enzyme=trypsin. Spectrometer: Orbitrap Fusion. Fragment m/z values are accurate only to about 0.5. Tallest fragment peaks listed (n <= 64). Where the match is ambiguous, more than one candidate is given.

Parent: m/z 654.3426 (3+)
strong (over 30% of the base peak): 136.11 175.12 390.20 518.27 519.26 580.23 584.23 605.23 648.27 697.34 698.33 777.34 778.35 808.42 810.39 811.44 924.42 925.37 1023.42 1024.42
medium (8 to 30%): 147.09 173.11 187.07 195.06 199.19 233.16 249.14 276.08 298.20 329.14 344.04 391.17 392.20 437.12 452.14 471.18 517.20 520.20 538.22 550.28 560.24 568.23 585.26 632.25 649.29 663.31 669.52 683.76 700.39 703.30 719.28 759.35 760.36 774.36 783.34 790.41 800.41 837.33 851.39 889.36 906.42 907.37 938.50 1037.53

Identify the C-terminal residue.
Arginine [R].

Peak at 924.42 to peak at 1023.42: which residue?
The gap equals 99.00 and corresponds to valine (V), which has a residue mass of 99.07.

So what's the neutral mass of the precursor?
1960.006 Da; that is (m/z − 1.00728) times 3.

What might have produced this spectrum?
LIGHEFIQVFEEESKR (confident)

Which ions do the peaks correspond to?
{"175.12": "y1", "199.19": "a2", "390.20": "y3", "550.28": "b5", "560.24": "y13(3+)", "648.27": "y5", "649.29": "y5+i", "697.34": "b6", "759.35": "y6-H2O", "777.34": "y6", "778.35": "y6+i", "810.39": "b7", "906.42": "y7-H2O", "907.37": "y7-NH3", "924.42": "y7", "938.50": "b8", "1023.42": "y8", "1037.53": "b9"}

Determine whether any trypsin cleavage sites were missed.
1 found, after K15.

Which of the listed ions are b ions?
b5, b6, b7, b8 and b9.

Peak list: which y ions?
y1, y3, y5, y6, y7, y8 and y13.